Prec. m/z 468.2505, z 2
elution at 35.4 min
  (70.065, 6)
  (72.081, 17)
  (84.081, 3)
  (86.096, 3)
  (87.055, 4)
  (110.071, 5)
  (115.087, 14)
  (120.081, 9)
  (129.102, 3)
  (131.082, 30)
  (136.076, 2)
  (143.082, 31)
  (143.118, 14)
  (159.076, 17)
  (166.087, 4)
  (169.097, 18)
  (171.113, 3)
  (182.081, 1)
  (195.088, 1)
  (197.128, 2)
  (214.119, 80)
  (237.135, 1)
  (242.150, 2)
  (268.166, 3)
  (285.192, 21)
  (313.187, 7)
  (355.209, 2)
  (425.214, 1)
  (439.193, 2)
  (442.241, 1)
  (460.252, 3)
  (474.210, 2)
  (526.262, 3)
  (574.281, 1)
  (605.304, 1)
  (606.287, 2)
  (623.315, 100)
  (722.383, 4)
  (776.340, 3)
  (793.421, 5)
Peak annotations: 182.081 is y1 | 425.214 is y3 | 526.262 is y4 | 623.315 is y5 | 722.383 is y6 | 793.421 is y7 | 143.082 is b2 | 214.119 is b3 | 313.187 is b4 | 605.304 is y5-H2O | 606.287 is y5-NH3 | 115.087 is a2 | 285.192 is a4 | 143.118 is internal-AV-CO | 171.113 is internal-AV | 197.128 is internal-VP | 242.150 is internal-AAV | 268.166 is internal-AVP | 355.209 is internal-PTR | 442.241 is internal-PTRS | 70.065 is immonium P | 72.081 is immonium V | 136.076 is immonium Y
ID: AAAVPTRSY (99%)
PTMs: none
Chemical formula: C41H66N12O13
Calculated monoisotopic mass: 934.4872 Da
Mass error: -0.8 ppm
Share of listed intensity explained: 75%
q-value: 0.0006
Taxon: Homo sapiens
Neutral mass: 934.486 Da

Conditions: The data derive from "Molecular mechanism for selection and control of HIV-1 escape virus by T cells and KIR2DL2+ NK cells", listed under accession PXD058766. The study's record names Homo sapiens and Human immunodeficiency virus 1. Conditions of this sample: strain: CD4.221-C*12:02; material: B lymphoblastoid cells; treatment: HIV-1 NL4-3 PolV472A infection; genotype: virus Pol V472A mutant; time: 3 days post infection; extract: HLA class I peptides (W6/32 immunoprecipitation); fraction: even fraction pool. Enzyme field: none; sample not digested. Instrument for these spectra: Q Exactive HF.